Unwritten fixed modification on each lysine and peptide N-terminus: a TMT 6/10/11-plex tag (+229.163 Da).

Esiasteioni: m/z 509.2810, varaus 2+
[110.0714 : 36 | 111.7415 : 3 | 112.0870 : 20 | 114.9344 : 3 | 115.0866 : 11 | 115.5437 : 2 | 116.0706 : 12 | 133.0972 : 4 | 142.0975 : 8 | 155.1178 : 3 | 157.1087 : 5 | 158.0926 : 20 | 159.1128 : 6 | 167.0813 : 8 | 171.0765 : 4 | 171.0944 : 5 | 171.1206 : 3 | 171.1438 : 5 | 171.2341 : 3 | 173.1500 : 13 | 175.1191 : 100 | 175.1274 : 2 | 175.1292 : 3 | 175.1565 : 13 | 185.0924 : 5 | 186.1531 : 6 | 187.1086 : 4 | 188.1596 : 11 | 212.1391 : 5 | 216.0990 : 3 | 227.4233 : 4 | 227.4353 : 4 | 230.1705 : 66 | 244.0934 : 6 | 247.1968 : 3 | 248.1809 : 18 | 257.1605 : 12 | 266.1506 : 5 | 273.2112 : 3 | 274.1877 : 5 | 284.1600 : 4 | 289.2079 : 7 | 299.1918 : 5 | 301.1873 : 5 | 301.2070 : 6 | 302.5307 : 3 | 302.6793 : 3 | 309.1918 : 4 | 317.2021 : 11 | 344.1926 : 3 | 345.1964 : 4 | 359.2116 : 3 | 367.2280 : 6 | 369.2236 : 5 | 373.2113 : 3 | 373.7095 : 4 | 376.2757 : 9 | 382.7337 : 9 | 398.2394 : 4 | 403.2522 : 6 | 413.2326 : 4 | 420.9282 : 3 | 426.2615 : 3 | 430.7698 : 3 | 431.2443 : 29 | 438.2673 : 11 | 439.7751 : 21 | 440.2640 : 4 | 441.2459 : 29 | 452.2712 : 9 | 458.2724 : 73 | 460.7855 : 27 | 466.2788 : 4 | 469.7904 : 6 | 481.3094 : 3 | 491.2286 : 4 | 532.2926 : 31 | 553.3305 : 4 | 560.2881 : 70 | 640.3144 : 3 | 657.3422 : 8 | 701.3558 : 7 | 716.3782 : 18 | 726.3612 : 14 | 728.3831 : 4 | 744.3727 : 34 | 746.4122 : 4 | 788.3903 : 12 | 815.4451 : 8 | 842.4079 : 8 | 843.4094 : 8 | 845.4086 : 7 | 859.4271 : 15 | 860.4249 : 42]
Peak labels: {"y1 +R": 175.12, "y2 +V": 274.19, "y4 +PS": 458.27, "y6 +NE": 701.36, "b1 +S": 317.20, "b2 +N": 431.24, "b3 +E": 560.29, "b4 +P": 657.34, "b5 +S": 744.37, "y1-18": 157.11, "y1-17": 158.09, "y2-17": 257.16, "y3-17": 344.19, "y4-18": 440.26, "y4-17": 441.25, "b2-18": 413.23, "b4-17": 640.31, "b5-18": 726.36, "a1": 289.21, "a2": 403.25, "a3": 532.29, "a5": 716.38, "internal-SV-28": 159.11, "internal-PS-18": 167.08, "internal-PS": 185.09, "internal-SV": 187.11, "internal-NE-28": 216.10, "internal-NE": 244.09, "internal-PSV-18": 266.15, "internal-PSV": 284.16, "imm R-17": 112.09, "tag ion": 230.17}
Interpretation: SNEPSVR, probability 99%
PTMs: only the fixed ones
Chemical formula: C39[13C]4H73N12[15N]O15
Intensity explained: 57%
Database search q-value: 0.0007
Organism: Homo sapiens

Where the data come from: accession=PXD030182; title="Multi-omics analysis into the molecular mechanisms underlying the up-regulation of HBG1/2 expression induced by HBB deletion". The sample material stems from Homo sapiens. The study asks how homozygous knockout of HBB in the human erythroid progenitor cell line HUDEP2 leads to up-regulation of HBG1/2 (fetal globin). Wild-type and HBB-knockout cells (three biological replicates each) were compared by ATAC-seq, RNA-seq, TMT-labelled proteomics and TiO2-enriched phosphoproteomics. Sample conditions: strain: HUDEP2; material: cells; mixed conditions: wild type and HBB knockout. The protease here was trypsin. Measured on LTQ Orbitrap (HCD).